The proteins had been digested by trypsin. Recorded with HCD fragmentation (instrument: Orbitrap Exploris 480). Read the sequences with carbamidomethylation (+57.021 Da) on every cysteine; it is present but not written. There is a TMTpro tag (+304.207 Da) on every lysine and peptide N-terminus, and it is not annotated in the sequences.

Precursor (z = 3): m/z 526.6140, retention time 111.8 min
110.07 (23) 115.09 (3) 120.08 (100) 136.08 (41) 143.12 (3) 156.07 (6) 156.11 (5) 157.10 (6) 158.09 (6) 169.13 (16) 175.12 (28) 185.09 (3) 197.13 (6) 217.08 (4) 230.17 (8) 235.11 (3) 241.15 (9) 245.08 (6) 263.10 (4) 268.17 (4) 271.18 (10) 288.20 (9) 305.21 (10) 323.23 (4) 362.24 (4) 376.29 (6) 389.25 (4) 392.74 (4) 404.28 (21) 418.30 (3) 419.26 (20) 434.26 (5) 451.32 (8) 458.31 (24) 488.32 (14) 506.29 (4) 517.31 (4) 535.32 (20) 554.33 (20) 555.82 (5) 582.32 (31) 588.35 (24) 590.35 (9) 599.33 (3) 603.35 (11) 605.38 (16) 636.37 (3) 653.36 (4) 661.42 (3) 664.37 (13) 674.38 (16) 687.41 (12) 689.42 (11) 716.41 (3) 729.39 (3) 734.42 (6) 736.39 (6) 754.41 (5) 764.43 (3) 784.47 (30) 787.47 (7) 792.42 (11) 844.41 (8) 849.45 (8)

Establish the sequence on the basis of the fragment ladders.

The precursor, m/z 526.6140 with charge state 3+, has neutral mass 1576.820 Da.

y-ion ladder, read starting at the C-terminus, from H2O plus a proton (19.018):
y1 175.12: +156.10 = R
y2 288.20: +113.08 = L/I
y4 458.31: +170.11 = a mass that would fit A + V, or G + L/I
y5 605.38: +147.07 = F
y6 734.42: +129.04 = E
y7 849.45: +115.03 = D
Going from the last y ion to the whole peptide (MH+): 728.38 = an unassigned stretch

Series: b; read from: N-terminus; start: a proton (1.007):
b1 362.24: +361.23 = G with the terminal +304.21
b2 419.26: +57.02 = G
b3 582.32: +163.06 = Y
b4 729.39: +147.07 = F
b5 844.41: +115.02 = D

These singly charged ions give only part of the sequence: GGYFDEF{170.11}LR. Mass does not tell L from I, so L stands for either.

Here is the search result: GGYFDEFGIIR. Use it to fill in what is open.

170.11 Da is GI, whose residues add up to 170.106.
The whole peptide comes to 1576.821 Da, against 1576.820 measured.

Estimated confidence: confident
Ion assignments: 175.12 -> y1, 288.20 -> y2, 458.31 -> y4, 605.38 -> y5, 734.42 -> y6, 849.45 -> y7, 362.24 -> b1, 419.26 -> b2, 582.32 -> b3, 729.39 -> b4, 844.41 -> b5, 158.09 -> y1-NH3, 271.18 -> y2-NH3, 588.35 -> y5-NH3, 716.41 -> y6-H2O, 554.33 -> a3, 217.08 -> internal DE-CO, 235.11 -> internal FD-CO, 245.08 -> internal DE, 263.10 -> internal FD, 120.08 -> immonium F, 136.08 -> immonium Y, 305.21 -> cleaved tag